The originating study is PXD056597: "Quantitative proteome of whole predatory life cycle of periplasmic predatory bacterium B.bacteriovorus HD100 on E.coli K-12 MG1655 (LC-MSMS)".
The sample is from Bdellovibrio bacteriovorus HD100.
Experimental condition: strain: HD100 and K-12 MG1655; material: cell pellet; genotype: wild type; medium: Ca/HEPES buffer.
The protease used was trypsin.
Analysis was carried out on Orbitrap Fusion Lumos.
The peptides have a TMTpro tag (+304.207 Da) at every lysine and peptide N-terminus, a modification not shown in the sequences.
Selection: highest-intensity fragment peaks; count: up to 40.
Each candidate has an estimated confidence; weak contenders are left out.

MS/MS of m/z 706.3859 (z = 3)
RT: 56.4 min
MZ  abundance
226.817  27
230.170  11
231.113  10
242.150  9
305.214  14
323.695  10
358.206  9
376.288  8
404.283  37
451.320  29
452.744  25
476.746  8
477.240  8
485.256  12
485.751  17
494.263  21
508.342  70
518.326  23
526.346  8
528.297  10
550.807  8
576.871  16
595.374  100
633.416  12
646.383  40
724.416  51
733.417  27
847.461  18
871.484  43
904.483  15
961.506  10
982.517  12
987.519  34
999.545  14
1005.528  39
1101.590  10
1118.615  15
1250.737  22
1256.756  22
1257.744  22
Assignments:
451.320 y(1) +K
508.342 y(2) +G
595.374 y(3) +S
724.416 y(4) +E
871.484 y(5) +F
999.545 y(6) +Q
404.283 b(1) +V
518.326 b(2) +N
646.383 b(3) +Q
733.417 b(4) +S
847.461 b(5) +N
904.483 b(6) +G
1005.528 b(7) +T
1118.615 b(8) +I
982.517 y(6)-17
987.519 b(7)-18
1101.590 b(8)-17
376.288 a(1)
242.150 int IQ
305.214 whole tag
Shortlist:
1. VNQSNGTIQFESGK (99%)
Modifications: only the fixed ones
Molecular formula: C79[13C]14H151N21[15N]4O30
Calculated mass: 2116.1410 Da
Mass error: -2.4 ppm
Backbone bonds with an ion: 13 of 13
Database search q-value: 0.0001
Source protein: DUF4097 domain-containing protein (Bd2093, Q6MLC0)
Position in protein: 217-230
Taxon: Bdellovibrio bacteriovorus
Precursor neutral mass: 2116.136 Da
Order not shown by the fragments: none